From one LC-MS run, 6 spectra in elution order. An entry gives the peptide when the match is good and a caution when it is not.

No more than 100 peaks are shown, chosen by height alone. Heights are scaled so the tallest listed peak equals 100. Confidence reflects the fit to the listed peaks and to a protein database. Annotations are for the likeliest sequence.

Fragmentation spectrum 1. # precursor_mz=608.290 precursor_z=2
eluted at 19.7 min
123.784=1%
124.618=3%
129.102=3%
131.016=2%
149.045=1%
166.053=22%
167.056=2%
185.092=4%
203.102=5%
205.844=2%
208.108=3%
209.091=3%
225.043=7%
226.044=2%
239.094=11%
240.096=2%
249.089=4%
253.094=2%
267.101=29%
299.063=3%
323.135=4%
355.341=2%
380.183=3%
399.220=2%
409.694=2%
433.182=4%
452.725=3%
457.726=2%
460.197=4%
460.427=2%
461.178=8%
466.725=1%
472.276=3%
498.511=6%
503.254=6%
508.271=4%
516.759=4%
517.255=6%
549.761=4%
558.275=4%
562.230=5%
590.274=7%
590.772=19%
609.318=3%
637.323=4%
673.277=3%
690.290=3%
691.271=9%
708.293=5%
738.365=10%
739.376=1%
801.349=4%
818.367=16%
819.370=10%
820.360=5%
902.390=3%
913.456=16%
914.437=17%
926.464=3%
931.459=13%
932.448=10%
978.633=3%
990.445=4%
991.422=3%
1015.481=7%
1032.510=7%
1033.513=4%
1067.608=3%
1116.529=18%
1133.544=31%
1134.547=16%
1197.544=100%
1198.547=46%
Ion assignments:
ion	m/z
y1	166.053
y1 M+1	167.056
y2-CH4SO	203.102
b2-H2O	208.108
b2-NH3	209.091
y2-H2O	249.089
y2	267.101
b3-H2O	323.135
y3	380.183
b7-H2O++	409.694
b4-H2O	460.197
b4-NH3	461.178
b8-NH3++	466.725
int. TEKL	472.276
y4	508.271
b9-H2O++	516.759
b9-NH3++	517.255
b5-NH3	562.230
y5	637.323
b6-H2O	690.290
b6-NH3	691.271
b6	708.293
y6	738.365
b7-H2O	818.367
b7-H2O M+1	819.370
b8-H2O	931.459
b8-NH3	932.448
y8	990.445
b9-H2O	1032.510
b9-H2O M+1	1033.513
Best hit: QPDHTEKLTM(ox) (prob. 0.99)
Modifications: oxidation on M10 | Species: Homo sapiens | Neutral mass: 1214.565 Da | Order not shown by the fragments: Q1-P2, D3-H4

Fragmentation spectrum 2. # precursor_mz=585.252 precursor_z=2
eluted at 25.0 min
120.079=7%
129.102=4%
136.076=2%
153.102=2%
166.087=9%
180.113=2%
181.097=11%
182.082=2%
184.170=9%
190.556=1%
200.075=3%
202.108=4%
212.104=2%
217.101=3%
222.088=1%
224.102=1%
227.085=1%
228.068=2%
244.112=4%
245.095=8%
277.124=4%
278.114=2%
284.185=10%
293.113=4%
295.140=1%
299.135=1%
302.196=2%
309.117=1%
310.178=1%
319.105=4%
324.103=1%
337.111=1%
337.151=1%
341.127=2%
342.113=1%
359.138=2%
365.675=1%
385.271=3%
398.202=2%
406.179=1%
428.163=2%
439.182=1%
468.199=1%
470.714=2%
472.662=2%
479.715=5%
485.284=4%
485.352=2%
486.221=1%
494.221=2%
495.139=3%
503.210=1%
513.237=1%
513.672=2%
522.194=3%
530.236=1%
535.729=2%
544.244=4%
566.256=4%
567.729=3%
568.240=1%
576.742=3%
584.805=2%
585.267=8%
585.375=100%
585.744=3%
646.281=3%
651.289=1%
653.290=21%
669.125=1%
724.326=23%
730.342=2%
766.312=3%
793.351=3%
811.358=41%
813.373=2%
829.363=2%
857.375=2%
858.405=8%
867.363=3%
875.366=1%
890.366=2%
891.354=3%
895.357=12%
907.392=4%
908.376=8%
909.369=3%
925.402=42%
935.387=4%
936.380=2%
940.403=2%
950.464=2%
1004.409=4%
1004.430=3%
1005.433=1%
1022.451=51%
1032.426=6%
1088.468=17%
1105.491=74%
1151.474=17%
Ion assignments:
ion	m/z
imm. F	120.079
y1	166.087
b2-CH4SO	181.097
int. PN	212.104
a2	217.101
b2-H2O	227.085
b2	245.095
b3-CH4SO	295.140
int. PNS	299.135
b3-H2O	341.127
b3-NH3	342.113
b3	359.138
y7++	406.179
b4-H2O	428.163
y4	566.256
y5	653.290
y6	724.326
y7-H2O	793.351
y7	811.358
b8	875.366
y8-H2O	907.392
y8-NH3	908.376
y8	925.402
b9	1004.409
y9	1022.451
Best hit: M(ox)PNSASRDEF (prob. 0.99)
Modifications: oxidation on M1 | Species: Homo sapiens | Neutral mass: 1168.489 Da | Order not shown by the fragments: R7-D8

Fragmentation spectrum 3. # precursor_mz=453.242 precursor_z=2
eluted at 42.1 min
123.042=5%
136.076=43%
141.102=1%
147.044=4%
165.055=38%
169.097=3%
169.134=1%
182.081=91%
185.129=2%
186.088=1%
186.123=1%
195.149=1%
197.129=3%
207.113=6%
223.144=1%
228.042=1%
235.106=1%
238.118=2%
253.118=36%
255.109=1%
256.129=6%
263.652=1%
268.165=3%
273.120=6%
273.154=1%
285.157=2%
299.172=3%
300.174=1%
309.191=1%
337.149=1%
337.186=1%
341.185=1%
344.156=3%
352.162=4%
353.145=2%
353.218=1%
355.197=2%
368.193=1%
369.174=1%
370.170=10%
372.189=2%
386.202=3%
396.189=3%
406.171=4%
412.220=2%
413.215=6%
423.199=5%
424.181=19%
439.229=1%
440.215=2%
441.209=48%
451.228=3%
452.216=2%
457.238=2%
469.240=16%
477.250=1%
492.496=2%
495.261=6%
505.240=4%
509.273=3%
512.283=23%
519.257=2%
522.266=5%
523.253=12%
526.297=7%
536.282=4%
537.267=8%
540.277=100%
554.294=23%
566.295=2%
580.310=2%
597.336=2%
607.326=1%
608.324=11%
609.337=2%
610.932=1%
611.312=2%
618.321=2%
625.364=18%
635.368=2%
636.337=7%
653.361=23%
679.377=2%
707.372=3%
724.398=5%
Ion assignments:
ion	m/z
imm. Y	136.076
int. PA-CO	141.102
int. PA	169.097
a2	169.134
y1	182.081
int. AI	185.129
int. NA	186.088
b2	197.129
y2-H2O	235.106
int. PAS-H2O	238.118
y2	253.118
int. ASN-H2O	255.109
int. PAS	256.129
b3	268.165
int. ASN	273.120
int. NAI	299.172
int. NAI M+1	300.174
b4-H2O	337.186
int. ASNA	344.156
b4	355.197
int. PASN	370.170
int. SNAI	386.202
int. PASNA	441.209
b5-H2O	451.228
b5	469.240
a6	512.283
b6-H2O	522.266
b6-NH3	523.253
b6	540.277
int. PASNAI	554.294
a7	625.364
b7-NH3	636.337
b7	653.361
b8-NH3	707.372
b8	724.398
Best hit: VPASNAIAY (prob. 0.99)
Modifications: none | Species: Homo sapiens | Neutral mass: 904.469 Da | Order not shown by the fragments: V1-P2

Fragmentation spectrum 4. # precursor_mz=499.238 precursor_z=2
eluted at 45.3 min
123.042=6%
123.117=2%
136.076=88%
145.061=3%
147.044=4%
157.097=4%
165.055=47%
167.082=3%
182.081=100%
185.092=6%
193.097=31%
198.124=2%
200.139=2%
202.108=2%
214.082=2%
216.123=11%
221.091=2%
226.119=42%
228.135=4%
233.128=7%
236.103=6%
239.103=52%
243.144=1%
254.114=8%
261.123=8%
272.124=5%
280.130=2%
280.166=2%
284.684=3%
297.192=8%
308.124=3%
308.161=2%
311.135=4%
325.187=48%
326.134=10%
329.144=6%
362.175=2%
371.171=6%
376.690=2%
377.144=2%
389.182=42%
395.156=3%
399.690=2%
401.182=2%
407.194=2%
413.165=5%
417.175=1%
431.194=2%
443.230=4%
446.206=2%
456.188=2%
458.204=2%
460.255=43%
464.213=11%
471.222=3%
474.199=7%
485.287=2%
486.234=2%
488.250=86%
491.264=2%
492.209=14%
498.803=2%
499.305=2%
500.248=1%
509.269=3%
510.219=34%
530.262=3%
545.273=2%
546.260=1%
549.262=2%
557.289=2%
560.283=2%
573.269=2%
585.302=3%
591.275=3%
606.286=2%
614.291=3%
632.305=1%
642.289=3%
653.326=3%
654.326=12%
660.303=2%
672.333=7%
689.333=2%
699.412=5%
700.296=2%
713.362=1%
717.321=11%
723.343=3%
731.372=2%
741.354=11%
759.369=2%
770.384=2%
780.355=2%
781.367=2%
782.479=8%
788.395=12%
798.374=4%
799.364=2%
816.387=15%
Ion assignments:
ion	m/z
imm. Y	136.076
int. SG	145.061
int. PS-CO	157.097
int. PS-H2O	167.082
y1	182.081
int. PS	185.092
int. PQ-CO	198.124
int. QV-CO	200.139
y2-H2O	221.091
int. PQ	226.119
int. QV	228.135
a2	233.128
y2	239.103
int. PSS-H2O	254.114
b2	261.123
int. PSS	272.124
y3-H2O	308.124
int. PQV	325.187
y3	326.134
int. PSSG	329.144
b3-H2O	371.171
b3	389.182
y4-H2O	395.156
y4	413.165
a4	460.255
b4-NH3	471.222
b4	488.250
y5-H2O	492.209
int. PQVPS	509.269
y5	510.219
b5	585.302
y6-H2O	591.275
b6-H2O	654.326
b6	672.333
a7	731.372
b7-H2O	741.354
b7	759.369
a8	788.395
b8-H2O	798.374
b8-NH3	799.364
b8	816.387
Best hit: YPQVPSSGY (prob. 0.98)
Modifications: none | Species: Homo sapiens | Neutral mass: 996.461 Da | Order not shown by the fragments: Y1-P2

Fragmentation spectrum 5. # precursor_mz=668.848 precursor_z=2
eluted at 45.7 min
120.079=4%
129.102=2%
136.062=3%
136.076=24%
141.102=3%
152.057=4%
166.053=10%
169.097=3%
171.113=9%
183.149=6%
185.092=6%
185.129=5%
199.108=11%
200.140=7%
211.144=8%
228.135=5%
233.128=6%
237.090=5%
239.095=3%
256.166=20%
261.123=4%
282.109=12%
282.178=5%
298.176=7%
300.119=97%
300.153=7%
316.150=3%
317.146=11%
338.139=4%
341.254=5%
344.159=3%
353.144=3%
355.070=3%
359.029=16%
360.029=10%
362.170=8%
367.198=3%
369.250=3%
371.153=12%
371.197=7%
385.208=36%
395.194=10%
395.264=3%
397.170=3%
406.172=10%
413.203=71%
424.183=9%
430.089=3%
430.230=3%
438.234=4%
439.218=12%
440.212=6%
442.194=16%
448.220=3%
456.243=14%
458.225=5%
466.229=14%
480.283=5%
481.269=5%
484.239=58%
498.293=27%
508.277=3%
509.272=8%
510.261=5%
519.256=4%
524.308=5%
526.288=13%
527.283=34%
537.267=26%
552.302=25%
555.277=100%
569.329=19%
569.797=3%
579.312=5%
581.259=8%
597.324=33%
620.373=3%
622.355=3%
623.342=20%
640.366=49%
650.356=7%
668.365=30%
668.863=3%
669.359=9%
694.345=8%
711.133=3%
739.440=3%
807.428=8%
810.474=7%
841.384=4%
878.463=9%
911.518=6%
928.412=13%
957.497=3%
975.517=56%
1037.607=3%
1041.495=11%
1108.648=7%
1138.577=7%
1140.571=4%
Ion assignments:
ion	m/z
imm. Y	136.076
y1	166.053
a2	171.113
b2	199.108
y2	237.090
y3	338.139
b3-H2O	344.159
b3	362.170
y10++	569.797
y5	581.259
y6	694.345
y7	807.428
y8	878.463
y9-CH4SO	911.518
y9	975.517
y10	1138.577
Best hit: TPYPALIKDTAM(ox) (prob. 0.80) / TPYPALIDKTAM(ox) (prob. 0.05)
The order of two neighbouring residues is in doubt.
Neutral mass: 1335.681 Da

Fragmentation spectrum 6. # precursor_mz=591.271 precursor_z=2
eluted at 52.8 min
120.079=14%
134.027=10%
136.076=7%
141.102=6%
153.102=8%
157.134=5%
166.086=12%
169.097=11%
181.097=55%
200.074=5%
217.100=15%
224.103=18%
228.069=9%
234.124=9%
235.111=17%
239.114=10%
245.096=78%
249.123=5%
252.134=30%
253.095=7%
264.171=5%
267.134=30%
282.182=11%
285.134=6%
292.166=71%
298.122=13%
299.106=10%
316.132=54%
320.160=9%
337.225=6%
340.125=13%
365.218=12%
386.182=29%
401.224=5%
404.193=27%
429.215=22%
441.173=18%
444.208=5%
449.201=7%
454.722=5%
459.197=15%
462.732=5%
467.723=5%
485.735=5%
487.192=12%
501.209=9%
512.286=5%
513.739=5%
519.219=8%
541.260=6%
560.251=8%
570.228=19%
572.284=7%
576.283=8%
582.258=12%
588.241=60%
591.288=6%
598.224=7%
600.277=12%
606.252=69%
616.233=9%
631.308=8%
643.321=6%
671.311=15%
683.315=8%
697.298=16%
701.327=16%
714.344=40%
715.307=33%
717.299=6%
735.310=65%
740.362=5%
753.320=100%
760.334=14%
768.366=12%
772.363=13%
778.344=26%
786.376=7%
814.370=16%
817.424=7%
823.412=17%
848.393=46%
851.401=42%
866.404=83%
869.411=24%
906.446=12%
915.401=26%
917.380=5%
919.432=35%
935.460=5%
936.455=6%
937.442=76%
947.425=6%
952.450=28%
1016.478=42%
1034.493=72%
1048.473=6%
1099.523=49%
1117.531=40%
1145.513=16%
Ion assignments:
ion	m/z
imm. F	120.079
int. PA-CO	141.102
y1	166.086
int. PA	169.097
b2-CH4SO	181.097
a2	217.100
int. HT	239.114
b2	245.096
y2-H2O	249.123
b3-CH4SO	252.134
int. DH	253.095
y2	267.134
int. PAL	282.182
b3-H2O	298.122
b3	316.132
int. SDH	340.125
b4-CH4SO	365.218
y3-H2O	386.182
a4	401.224
y3	404.193
b4	429.215
int. SDHT	441.173
b8-H2O++	449.201
int. FSDH	487.192
y4-H2O	501.209
b5-CH4SO	512.286
y4	519.219
b5	576.283
parent-H2O++	582.258
y5-H2O	588.241
y5	606.252
int. PALFSD	631.308
b7-CH4SO	714.344
y6-H2O	735.310
y6	753.320
b7-H2O	760.334
b7	778.344
y7-H2O	848.393
b8-CH4SO	851.401
y7	866.404
b8	915.401
y8-H2O	919.432
y8	937.442
b9-CH4SO	952.450
y9-H2O	1016.478
y9	1034.493
Best hit: M(ox)PALFSDHTF (prob. 0.99)
Modifications: oxidation on M1 | Species: Homo sapiens | Neutral mass: 1180.527 Da | Order not shown by the fragments: none

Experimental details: The sample originates from Homo sapiens. Take into account that no protease digestion was applied to these peptides. What were the spectra measured on? Q Exactive.